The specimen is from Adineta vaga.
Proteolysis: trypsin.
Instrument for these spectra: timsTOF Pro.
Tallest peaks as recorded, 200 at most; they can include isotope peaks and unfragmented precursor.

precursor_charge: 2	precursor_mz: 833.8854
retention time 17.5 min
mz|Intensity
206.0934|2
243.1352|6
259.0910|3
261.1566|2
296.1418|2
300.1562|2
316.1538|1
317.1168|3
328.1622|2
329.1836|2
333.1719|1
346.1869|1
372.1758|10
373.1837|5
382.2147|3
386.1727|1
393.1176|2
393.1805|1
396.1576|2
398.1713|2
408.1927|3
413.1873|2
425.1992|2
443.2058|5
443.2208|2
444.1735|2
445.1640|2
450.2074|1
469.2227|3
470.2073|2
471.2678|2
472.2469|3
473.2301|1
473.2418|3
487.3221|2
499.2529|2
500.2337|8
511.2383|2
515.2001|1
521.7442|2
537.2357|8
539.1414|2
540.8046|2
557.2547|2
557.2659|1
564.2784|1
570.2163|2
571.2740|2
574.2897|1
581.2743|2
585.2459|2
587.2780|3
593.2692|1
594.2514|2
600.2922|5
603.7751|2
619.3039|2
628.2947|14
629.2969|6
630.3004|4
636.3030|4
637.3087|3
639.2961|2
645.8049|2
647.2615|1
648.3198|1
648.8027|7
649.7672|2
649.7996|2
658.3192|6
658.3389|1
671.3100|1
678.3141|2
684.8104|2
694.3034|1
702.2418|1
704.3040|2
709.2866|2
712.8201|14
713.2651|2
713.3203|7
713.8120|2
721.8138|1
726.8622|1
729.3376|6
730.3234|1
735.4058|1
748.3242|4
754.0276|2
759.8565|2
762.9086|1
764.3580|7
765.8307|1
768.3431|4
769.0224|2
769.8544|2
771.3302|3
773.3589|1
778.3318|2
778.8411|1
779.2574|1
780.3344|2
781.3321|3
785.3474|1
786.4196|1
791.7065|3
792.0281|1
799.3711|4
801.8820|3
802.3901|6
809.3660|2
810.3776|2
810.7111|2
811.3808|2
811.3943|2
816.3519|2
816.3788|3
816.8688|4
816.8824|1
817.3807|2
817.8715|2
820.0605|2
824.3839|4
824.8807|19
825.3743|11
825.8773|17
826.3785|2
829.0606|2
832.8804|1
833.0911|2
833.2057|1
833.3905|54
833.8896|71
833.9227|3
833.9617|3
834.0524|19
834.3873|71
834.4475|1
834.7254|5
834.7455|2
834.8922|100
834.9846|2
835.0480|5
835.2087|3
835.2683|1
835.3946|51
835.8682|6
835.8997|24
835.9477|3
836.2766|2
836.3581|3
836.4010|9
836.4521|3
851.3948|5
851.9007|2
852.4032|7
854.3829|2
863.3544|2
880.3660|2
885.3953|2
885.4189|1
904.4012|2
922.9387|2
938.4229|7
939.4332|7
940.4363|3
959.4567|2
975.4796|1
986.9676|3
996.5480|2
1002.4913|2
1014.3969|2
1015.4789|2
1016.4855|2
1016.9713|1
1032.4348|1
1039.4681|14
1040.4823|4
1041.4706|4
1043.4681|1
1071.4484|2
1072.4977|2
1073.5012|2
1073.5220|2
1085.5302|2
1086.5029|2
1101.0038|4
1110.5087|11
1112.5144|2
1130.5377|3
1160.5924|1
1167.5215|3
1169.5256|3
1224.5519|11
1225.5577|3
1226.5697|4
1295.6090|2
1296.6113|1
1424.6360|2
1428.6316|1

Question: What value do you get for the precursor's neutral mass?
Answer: Mass (neutral) 1665.756 Da, computed as (m/z − 1.00728) × 2.

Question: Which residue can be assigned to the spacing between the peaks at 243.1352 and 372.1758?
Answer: The difference is 129.0406, which corresponds to glutamate (E), residue mass 129.0426.

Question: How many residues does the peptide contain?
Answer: 16 residues long.

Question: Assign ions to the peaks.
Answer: {"243.1352": "b2", "259.0910": "internal EE", "261.1566": "y2", "372.1758": "b3", "408.1927": "y3", "425.1992": "b4-H2O", "443.2208": "b4", "500.2337": "b5", "511.2383": "y9-H2O²⁺", "537.2357": "y4", "557.2547": "b6", "603.7751": "y12-H2O²⁺", "628.2947": "b7", "629.2969": "b7 M+1", "630.3004": "b7 M+2", "636.3030": "y5", "639.2961": "y13-H2O²⁺", "704.3040": "y14-NH3²⁺", "712.8201": "y14²⁺", "713.3203": "y14²⁺ M+1", "729.3376": "b8", "764.3580": "y6", "768.3431": "y15-H2O²⁺", "801.8820": "precursor-CH4SO²⁺", "816.3788": "b9", "817.3807": "b9 M+1", "824.8807": "precursor-H2O²⁺", "833.8896": "precursor²⁺", "851.3948": "y7", "885.3953": "b10-H2O", "938.4229": "y8", "939.4332": "y8 M+1", "940.4363": "y8 M+2", "975.4796": "y9-CH4SO", "1039.4681": "y9", "1110.5087": "y10", "1112.5144": "b12-H2O", "1130.5377": "b12", "1167.5215": "y11", "1224.5519": "y12", "1225.5577": "y12 M+1", "1295.6090": "y13", "1296.6113": "y13 M+1", "1424.6360": "y14"}

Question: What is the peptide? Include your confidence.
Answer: LEEAGGATSSQVEM(ox)NK, 99%

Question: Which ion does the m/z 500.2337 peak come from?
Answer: m/z 500.2337 is b5: the first 5 residues (LEEAG), charge 1+.